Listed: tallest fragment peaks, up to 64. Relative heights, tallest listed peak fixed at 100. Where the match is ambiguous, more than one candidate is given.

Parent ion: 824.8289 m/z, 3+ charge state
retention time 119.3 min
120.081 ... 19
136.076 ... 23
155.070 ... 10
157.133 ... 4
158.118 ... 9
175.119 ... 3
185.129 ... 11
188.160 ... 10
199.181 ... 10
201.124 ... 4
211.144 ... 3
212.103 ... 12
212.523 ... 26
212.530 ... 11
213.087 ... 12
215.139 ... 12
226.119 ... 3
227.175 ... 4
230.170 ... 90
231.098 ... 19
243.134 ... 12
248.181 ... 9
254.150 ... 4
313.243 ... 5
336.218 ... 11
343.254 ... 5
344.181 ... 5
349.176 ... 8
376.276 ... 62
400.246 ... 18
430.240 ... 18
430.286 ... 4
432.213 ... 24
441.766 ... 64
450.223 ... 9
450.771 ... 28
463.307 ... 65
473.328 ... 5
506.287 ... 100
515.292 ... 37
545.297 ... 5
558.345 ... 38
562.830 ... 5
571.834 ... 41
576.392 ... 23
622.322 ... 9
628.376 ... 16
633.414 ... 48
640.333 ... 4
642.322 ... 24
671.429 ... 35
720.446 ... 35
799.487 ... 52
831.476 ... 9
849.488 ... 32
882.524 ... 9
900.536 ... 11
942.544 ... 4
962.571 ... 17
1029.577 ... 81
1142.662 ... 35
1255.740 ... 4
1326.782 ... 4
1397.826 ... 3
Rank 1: [TMT6plex]-LSQLQTELLAALLESGLSK[TMT6plex]
Chance of being right: 0.99
Chemical formula: C105[13C]8H196N24[15N]2O34
Monoisotopic mass: 2471.4616 Da
Precursor error: +1.3 ppm
Explained intensity: 57%
Protein: Hepatocyte nuclear factor 1-alpha (Hnf1a, P22361)
Location: 5-23
Species: Mus musculus
Neutral mass: 2471.465 Da
Residues whose order the peaks leave open: none
Assignments:
cleaved tag: 230.17
b7: 1029.58
y2: 463.31
y1: 376.28
b5: 799.49
y4: 633.41
b3: 558.35
y5: 720.45
b4: 671.43
b8: 1142.66
y6: 849.49
y3: 576.39
int. TE: 231.10
y7: 962.57
int. EL: 243.13
int. TE-H2O: 213.09
int. EL-CO: 215.14
b6: 900.54
int. LA: 185.13
int. LL-CO: 199.18
y6-H2O: 831.48
b6-H2O: 882.52
int. TEL: 344.18
b1: 343.25
b2: 430.29
int. LL: 227.18
b9: 1255.74
b10: 1326.78
int. LA-CO: 157.13
int. LS: 201.12
b11: 1397.83

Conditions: The analysed material came from Mus musculus. Sample details: material: liver. Protease for the digest: trypsin. The mass spectrometer was Q Exactive HF.